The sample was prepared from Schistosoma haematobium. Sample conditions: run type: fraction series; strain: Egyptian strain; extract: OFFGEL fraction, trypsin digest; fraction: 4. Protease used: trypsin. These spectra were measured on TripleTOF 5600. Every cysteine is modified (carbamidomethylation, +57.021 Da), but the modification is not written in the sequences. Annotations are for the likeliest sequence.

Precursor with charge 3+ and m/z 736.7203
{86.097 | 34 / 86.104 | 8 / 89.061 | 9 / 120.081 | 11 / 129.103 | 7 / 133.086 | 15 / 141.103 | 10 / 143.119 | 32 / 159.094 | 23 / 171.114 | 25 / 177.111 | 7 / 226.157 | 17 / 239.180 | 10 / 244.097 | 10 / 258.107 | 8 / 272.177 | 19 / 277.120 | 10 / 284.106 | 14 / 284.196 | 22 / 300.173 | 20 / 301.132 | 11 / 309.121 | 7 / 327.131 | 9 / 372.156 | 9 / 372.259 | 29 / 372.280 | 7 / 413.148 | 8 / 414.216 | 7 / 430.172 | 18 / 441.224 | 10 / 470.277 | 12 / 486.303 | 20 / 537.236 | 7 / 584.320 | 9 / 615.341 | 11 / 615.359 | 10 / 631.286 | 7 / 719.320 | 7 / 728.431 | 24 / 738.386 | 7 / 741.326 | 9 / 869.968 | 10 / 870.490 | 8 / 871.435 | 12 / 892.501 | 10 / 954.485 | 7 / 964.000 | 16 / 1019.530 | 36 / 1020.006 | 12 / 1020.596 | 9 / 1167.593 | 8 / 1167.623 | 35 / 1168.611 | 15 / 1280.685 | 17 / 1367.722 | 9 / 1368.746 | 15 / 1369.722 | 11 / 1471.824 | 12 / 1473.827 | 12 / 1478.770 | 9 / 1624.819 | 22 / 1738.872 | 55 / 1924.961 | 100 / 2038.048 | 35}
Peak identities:
1924.961  y15
1738.872  y14
1019.530  y16^2+
2038.048  y16
86.097  imm. L/I
143.119  a2
372.259  y3
171.114  b2
728.431  y6
159.094  imm. W
284.196  b3
1624.819  y13
486.303  y4
300.173  IW internal
272.177  IW-CO internal
430.172  WNE internal
226.157  PK internal
1280.685  y10
470.277  b4
615.341  y5
120.081  imm. F
301.132  WN internal
244.097  NE internal
277.120  FE internal
1478.770  y12-NH3
372.156  NEQ internal
584.320  b5
1367.722  y11
258.107  EQ internal
1167.593  y9
414.216  IWN internal
129.103  y1-H2O
954.485  y15-NH3^2+
Best candidate: GIIWNEQSLFEYLENPKK - near certain, 99%
PTMs: none; Error: +5.8 ppm; Bond coverage: 11 of 17; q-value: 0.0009; Observed mass: 2207.139 Da